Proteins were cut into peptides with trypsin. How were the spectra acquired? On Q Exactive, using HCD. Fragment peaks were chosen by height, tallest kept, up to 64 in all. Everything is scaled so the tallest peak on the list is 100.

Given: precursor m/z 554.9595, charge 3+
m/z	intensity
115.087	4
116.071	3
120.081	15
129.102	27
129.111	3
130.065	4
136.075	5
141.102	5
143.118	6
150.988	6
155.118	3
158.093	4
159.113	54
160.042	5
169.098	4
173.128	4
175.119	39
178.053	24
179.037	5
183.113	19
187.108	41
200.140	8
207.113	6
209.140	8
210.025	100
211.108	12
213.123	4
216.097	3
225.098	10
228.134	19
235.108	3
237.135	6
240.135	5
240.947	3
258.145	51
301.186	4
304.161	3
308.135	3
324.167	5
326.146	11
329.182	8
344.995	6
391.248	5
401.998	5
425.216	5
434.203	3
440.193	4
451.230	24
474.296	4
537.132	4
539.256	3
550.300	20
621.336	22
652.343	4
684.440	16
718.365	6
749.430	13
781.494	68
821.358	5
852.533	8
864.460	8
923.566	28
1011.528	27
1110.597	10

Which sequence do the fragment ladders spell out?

The precursor at m/z 554.9595 with charge 3+ has a neutral mass of 1661.857 Da.

Reading from the C-terminal end, the y series starts at water plus a proton (19.018):
y1 175.119: +156.101 = R
y2 304.161: +129.042 = E
y3 451.230: +147.069 = F
y4 550.300: +99.070 = V
y5 621.336: +71.036 = A
y6 749.430: +128.094 = K
y7 864.460: +115.030 = D
y8 1011.528: +147.068 = F
y9 1110.597: +99.069 = V
Going from the last y ion to the whole peptide (MH+): 552.27 = unidentified residues

For the b series, read from the N-terminus and start from a proton (1.007):
b2 228.134: +227.127 = a gap that could be A + R, or L/I + N, or Q + V
b3 329.182: +101.048 = T
b ion 652.343: +323.161 = unidentified residues

Given the precursor mass, the b ion at 329.182 and the y ion at 1110.597 break bonds that are 224.09 apart: a gap that could be H + S

These steps get as far as [gap 227.127]T[gap 224.09]VFDKAVFER, leaving the gaps open.

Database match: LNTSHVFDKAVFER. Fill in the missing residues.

Gap 227.127 -> LN (227.127)
Gap 224.09 -> SH (224.091)
Whole peptide: calculated 1661.853 Da, measured 1661.857.

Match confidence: 99%
Assignments:
120.081 F immonium
158.093 y1-NH3
175.119 y1
200.140 a2
211.108 b2-NH3
228.134 b2
301.186 a3
304.161 y2
308.135 internal TSH-H2O
324.167 internal SHV
326.146 internal TSH
329.182 b3
425.216 internal TSHV
434.203 y3-NH3
451.230 y3
550.300 y4
621.336 y5
652.343 b6
718.365 y12++
749.430 y6
864.460 y7
1011.528 y8
1110.597 y9